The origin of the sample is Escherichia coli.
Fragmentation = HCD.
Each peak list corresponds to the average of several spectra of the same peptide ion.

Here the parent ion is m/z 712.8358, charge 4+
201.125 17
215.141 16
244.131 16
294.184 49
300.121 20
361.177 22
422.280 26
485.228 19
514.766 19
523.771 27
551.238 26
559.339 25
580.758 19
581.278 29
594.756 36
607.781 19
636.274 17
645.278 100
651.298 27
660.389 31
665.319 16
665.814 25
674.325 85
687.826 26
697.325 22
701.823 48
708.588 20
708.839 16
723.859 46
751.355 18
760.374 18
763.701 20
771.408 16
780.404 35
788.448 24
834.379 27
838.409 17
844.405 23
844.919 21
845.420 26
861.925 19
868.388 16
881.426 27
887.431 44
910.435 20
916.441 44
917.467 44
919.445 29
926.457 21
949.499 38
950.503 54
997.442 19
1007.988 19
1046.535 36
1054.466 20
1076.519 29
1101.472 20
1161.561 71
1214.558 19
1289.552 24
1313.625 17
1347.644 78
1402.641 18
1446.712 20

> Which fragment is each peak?
645.278 b10++ | 674.325 y10++ | 1347.644 y10 | 1161.561 y9 | 294.184 y2 | 701.823 b11++ | 723.859 y11++ | 887.431 y20+++ | 916.441 y21+++ | 1046.535 y8 | 780.404 y12++ | 660.389 y5 | 1076.519 y16++ | 523.771 y8++ | 834.379 b7 | 422.280 y3 | 845.420 y13++ isotope | 665.814 y10-NH3++ | 559.339 y4 | 1289.552 b10 | 788.448 y6 | 844.405 b13++ | 697.325 b6 | 926.457 y14++ | 844.919 y13++ | 1446.712 y11 | 763.701 y17+++ | 708.588 precursor-NH3++++ | 300.121 b3-H2O | 514.766 y8-H2O++ | 580.758 b9++ | 1007.988 y15++ | 997.442 b8 | 1402.641 b11 | 751.355 b12++ | 636.274 b10-H2O++ | 665.319 y10-H2O++ | 708.839 precursor-NH3++++ isotope

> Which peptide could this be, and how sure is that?
TSEELHHYYEIVWDEEQTHKFK
Assignment confidence: 0.99

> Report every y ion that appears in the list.
y2, y3, y4, y5, y6, y8, y9, y10, y11, y12, y13, y14, y15, y16, y17, y20 and y21.